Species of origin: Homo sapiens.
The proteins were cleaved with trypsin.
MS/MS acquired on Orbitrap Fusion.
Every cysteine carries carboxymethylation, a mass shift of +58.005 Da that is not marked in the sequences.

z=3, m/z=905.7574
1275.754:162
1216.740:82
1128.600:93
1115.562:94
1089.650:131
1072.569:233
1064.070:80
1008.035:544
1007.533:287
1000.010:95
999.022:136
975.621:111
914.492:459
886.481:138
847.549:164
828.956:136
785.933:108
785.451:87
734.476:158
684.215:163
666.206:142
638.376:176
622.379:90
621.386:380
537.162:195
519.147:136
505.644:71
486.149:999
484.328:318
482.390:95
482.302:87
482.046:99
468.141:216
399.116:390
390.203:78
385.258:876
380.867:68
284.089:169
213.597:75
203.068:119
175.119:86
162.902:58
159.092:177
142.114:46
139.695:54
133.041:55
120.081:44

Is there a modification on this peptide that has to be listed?
Yes, it carries cyclisation to pyroglutamate on the N-terminus.

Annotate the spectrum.
175.119 = y(1) | 385.258 = y(3) | 484.328 = y(4) | 621.386 = y(5) | 734.476 = y(6) | 847.549 = y(7) | 975.621 = y(8) | 1089.650 = y(9) | 1275.754 = y(10) | 638.376 = y(10)²⁺ | 785.451 = y(12)²⁺ | 828.956 = y(13)²⁺ | 914.492 = y(15)²⁺ | 1007.533 = y(16)²⁺ | 1115.562 = y(18)²⁺ | 284.089 = b(3) | 399.116 = b(4) | 486.149 = b(5) | 999.022 = y(16)-NH3²⁺ | 468.141 = b(5)-H2O | 684.215 = b(7)-H2O | 203.068 = internal-DS | 120.081 = Imm-F | 159.092 = Imm-W | 1008.035 = y(16)²⁺ iso1

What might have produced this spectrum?
1) (pyro)-QGDDSSEWGNSFFWNQLLHVPLR	99%

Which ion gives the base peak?
m/z 486.149: b(5), the first 5 residues (QGDDS), charge 1+.

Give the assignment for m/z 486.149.
For m/z 486.149, the assignment is b(5): the first 5 residues (QGDDS), charge 1+.